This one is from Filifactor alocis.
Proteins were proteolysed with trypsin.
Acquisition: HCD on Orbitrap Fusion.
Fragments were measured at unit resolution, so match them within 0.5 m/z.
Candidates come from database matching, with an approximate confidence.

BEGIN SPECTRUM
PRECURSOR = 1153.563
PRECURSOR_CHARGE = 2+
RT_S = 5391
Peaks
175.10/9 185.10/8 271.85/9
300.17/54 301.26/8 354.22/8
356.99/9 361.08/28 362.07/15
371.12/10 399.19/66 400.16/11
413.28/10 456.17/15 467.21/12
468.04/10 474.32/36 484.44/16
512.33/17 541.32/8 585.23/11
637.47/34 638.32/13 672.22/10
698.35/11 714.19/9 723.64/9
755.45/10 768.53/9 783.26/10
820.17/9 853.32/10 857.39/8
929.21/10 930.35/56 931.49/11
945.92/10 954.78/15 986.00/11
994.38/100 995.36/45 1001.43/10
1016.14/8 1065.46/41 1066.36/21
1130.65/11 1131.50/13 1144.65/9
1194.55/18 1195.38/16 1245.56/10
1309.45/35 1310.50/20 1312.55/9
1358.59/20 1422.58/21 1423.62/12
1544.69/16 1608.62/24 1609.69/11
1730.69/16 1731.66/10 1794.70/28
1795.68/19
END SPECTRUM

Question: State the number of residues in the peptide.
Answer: 21 residues in total.

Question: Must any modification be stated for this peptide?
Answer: Yes. What should be reported: oxidation on M15.

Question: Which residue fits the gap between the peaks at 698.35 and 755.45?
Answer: Delta = 57.10; match: glycine (G) (residue mass 57.02).

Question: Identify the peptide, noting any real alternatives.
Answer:
1. GEIVIGEGELDEAPM[Oxidation]LYIGER: very high

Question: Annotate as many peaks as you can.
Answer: [(994.38, "y8"), (399.19, "b4"), (300.17, "b3"), (995.36, "y8+i"), (1065.46, "y9"), (474.32, "y4"), (1309.45, "y11"), (637.47, "y5"), (1794.70, "y16"), (361.08, "y3"), (1608.62, "y14"), (1066.36, "y9+i"), (1422.58, "y12"), (1310.50, "y11+i"), (1795.68, "y16+i"), (1194.55, "y10"), (512.33, "b5"), (1195.38, "y10+i"), (456.17, "y4-H2O"), (954.78, "y17^2"), (638.32, "y5+i"), (1423.62, "y12+i"), (400.16, "b4+i"), (1609.69, "y14+i"), (698.35, "b7"), (371.12, "a4"), (755.45, "b8"), (1312.55, "b13"), (175.10, "y1"), (1144.65, "precursor-H2O^2"), (541.32, "a6")]

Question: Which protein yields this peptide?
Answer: Fructose-1,6-bisphosphatase (glpX, D6GTZ3), residues 51 to 71.